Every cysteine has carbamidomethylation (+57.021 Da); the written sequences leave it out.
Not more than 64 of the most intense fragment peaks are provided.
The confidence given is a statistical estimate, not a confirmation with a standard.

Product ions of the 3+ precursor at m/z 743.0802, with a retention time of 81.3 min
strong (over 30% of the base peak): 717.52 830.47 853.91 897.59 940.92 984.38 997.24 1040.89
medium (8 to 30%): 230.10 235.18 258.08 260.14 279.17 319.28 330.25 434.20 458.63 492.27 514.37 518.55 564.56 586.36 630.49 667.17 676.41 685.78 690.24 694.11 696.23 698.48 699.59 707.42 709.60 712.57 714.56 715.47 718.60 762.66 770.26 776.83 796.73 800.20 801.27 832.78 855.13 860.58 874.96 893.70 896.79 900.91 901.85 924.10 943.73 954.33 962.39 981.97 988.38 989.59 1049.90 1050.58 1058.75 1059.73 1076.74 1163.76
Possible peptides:
1) FSISSDYKLKDILSQLEIK (confident)
Chemical formula: C102H167N23O32; Precursor mass error: +1.8 ppm; Cleavages seen: 11 of 18; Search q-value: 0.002; Taxon: Ovis aries; Neutral mass: 2226.219 Da; Residues whose order the peaks leave open: F1-S2, D6-Y7, L9-K10, Q15-E17, I18-K19
Fragment matches:
ion	m/z
b2	235.18
y2	260.14
b3-H2O	330.25
y11+++	434.20
y5	630.49
b12++	699.59
y12++	714.56
y6	717.52
y6 M+1	718.60
b7	800.20
y7	830.47
y14++	853.91
y16++	940.92
y8	943.73
b17++	984.38
y17++	997.24
y18++ or b18++	1040.89
y9	1058.75
y9 M+1	1059.73

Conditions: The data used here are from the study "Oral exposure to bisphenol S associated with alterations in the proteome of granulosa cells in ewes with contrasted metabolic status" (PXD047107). This sample is of Ovis aries origin. The study examines how chronic oral bisphenol S exposure (0 or 50 µg/kg/day) affects the granulosa cell proteome of ewes on restricted or well-fed diets, in a 2x2 design with 4 pooled biological replicates per group. Sample conditions: strain: Ile-de-France; material: granulosa cells from preovulatory follicles; fraction: gel band 3. Digest: trypsin. Instrument for these spectra: LTQ Orbitrap Velos. Fragment masses are of low resolution, good to about 0.5 m/z.